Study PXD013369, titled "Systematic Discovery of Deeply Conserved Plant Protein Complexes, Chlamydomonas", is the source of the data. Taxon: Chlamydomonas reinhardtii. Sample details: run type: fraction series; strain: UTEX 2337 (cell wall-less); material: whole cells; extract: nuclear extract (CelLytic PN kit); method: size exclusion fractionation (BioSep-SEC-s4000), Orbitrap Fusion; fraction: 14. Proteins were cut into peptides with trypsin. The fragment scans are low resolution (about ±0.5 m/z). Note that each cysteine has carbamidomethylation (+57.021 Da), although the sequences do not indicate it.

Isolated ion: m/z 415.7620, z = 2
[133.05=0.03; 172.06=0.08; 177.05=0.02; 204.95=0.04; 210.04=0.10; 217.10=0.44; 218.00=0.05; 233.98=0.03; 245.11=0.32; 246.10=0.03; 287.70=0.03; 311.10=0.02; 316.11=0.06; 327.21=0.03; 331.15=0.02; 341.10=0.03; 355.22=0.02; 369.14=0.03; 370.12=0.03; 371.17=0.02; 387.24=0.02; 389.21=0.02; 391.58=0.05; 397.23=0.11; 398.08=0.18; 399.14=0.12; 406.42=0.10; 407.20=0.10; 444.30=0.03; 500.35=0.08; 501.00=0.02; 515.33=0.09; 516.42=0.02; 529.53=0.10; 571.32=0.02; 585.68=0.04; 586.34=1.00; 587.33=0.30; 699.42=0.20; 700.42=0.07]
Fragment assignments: y3 = 331.15, y4 = 444.30, y5 = 515.33, y6 = 586.34, y7 = 699.42, b2 = 245.11, b3 = 316.11, b4 = 387.24, b5 = 500.35, b6 = 571.32, b4-H2O = 369.14, a2 = 217.10, y5 isotope = 516.42, y6 isotope = 587.33, y7 isotope = 700.42
Top candidate: MLAALALK
Conf.: almost certain, 99%
Mods: none; Error: -0.1 ppm; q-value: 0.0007; Precursor neutral mass: 829.509 Da